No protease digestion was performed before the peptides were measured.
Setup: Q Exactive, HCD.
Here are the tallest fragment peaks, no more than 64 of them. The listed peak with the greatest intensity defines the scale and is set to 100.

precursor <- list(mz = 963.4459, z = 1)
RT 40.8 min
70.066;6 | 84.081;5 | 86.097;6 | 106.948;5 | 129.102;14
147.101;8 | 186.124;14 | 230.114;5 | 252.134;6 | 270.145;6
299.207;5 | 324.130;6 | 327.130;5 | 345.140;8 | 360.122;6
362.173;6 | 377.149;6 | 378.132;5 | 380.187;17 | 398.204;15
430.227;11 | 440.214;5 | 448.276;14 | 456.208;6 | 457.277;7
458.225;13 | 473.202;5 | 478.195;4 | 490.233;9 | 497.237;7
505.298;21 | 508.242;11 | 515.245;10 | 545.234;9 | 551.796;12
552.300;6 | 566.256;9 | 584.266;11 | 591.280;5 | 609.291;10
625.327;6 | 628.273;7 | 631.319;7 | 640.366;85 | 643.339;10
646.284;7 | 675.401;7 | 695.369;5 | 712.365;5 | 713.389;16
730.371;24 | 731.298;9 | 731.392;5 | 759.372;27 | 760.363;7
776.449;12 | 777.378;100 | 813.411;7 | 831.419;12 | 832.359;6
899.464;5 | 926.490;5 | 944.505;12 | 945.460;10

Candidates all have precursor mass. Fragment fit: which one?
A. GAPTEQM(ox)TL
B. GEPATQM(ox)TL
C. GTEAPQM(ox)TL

B: GEPATQM(ox)TL.

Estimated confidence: 0.99
Peak annotations: 70.07 Imm-P | 86.10 Imm-L/I | 252.13 int PAT-H2O | 270.15 int PAT | 362.17 y3-H2O | 377.15 int TQM(ox) | 380.19 y3 | 398.20 int PATQ | 456.21 b5 | 478.20 int TQM(ox)T | 490.23 y4-H2O | 508.24 y4 | 545.23 int PATQM(ox) | 566.26 b6-H2O | 584.27 b6 | 591.28 y5-H2O | 609.29 y5 | 646.28 int PATQM(ox)T | 731.30 b7 | 759.37 y7-H2O | 760.36 y7-NH3 | 777.38 y7 | 832.36 b8